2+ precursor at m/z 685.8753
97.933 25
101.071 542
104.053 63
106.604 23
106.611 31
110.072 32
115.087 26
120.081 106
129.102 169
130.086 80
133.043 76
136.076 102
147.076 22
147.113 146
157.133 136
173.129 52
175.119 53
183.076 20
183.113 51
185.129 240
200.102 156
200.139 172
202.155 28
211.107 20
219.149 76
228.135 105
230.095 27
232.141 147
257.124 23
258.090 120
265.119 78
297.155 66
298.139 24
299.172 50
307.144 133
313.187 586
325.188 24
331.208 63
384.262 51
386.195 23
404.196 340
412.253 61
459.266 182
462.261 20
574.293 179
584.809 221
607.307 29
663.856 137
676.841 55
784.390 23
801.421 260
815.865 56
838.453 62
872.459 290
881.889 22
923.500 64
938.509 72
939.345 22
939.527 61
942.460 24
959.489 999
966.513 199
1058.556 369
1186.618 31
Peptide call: LAQVSANIDQVGR
How sure: 99%
Not ruled out: none close
Calculated mass: 1369.7314 Da
Share of listed intensity explained: 64%
Protein: Uncharacterized protein (NEMVEDRAFT_v1g105798, A7S5Z1)
Protein positions: 30-42
Peptide ends: one end was not made by the enzyme
Residues whose order the peaks leave open: L1-A2, N7-I8
Annotated peaks: [(175.119, "y(1)"), (232.141, "y(2)"), (331.208, "y(3)"), (459.266, "y(4)"), (574.293, "y(5)"), (801.421, "y(7)"), (872.459, "y(8)"), (959.489, "y(9)"), (1058.556, "y(10)"), (1186.618, "y(11)"), (185.129, "b(2)"), (313.187, "b(3)"), (412.253, "b(4)"), (784.390, "y(7)-NH3"), (942.460, "y(9)-NH3"), (584.809, "y(11)-H2O(2+)"), (157.133, "a(2)"), (384.262, "a(4)"), (200.102, "internal AQ"), (200.139, "internal QV-CO"), (228.135, "internal QV"), (299.172, "internal AQV"), (101.071, "immonium Q")]

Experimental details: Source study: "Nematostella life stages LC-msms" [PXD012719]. The specimen is from Nematostella vectensis. The digestion used trypsin. These are HCD spectra acquired on Q Exactive.